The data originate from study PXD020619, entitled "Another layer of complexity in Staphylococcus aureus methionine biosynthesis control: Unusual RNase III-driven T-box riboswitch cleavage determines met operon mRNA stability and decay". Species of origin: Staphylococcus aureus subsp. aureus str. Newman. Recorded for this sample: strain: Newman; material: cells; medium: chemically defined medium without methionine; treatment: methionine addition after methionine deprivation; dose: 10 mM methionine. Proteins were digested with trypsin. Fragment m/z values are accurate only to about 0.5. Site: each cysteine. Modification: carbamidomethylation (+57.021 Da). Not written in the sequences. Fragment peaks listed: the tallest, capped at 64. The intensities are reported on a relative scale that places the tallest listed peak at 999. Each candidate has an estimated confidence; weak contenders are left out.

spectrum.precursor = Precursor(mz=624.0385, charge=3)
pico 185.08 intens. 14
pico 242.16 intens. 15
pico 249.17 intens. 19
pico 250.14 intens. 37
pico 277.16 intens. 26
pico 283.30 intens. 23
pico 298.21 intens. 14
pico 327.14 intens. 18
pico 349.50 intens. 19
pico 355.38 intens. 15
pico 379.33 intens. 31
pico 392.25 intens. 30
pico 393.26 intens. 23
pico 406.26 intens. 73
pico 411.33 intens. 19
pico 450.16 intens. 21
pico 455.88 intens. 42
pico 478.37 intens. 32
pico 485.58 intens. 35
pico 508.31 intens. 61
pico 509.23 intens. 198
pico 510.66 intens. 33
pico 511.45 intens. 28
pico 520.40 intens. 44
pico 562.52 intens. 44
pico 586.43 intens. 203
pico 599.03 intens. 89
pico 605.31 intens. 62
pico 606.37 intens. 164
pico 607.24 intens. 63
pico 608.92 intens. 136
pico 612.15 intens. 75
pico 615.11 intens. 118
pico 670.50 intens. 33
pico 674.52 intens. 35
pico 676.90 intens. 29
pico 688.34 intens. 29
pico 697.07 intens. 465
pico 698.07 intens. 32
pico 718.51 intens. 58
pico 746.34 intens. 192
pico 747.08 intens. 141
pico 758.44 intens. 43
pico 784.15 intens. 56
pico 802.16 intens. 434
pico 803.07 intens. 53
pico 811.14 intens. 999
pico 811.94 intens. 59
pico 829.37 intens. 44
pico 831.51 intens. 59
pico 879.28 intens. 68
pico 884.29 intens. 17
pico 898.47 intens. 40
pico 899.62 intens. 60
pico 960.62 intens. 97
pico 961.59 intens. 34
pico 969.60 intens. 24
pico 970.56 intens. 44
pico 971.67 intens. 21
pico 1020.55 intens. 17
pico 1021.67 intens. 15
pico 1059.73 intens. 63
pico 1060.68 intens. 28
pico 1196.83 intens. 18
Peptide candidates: {"LK(+8.01)EVPVHVELISYISK(+8.01)": "99%"}
Chemical formula: C75[13C]12H144N16[15N]4O24
Share of listed intensity explained: 63%
Bonds covered: 12 of 15
Protein's organism: Staphylococcus aureus
Order not fixed by the main ion series: P5-V6, I14-K16
Matched peaks: b2 (250.14) | b3 (379.33) | b7^2+ (406.26) | b8^2+ (455.88) | b4 (478.37) | b9^2+ (520.40) | y15^3+ (586.43) | y10^2+ (599.03) | y5 (605.31) | b6 (674.52) | b12^2+ (676.90) | y12^2+ (697.07) | y6 (718.51) | y13^2+ (746.34) | b13^2+ (758.44) | y14-H2O^2+ (802.16) | y14^2+ (811.14) | y7 (831.51) | y15^2+ (879.28) | y8 (960.62) | y8 iso1 (961.59) | y9 (1059.73) | y9 iso1 (1060.68) | y10 (1196.83)